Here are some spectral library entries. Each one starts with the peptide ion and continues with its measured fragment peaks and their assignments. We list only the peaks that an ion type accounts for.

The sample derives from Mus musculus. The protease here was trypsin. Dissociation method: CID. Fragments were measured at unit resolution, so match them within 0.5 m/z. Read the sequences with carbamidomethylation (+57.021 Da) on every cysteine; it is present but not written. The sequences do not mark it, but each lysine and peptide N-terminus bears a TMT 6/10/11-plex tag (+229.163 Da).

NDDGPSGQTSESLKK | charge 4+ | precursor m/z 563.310
376.17 = 270 [y1]
467.35 = 500 [y4++]
500.82 = 205 [b8++]
551.21 = 704 [b9++]
557.23 = 421 [b3-NH3]
625.69 = 999 [y7++]
P(correct): 99%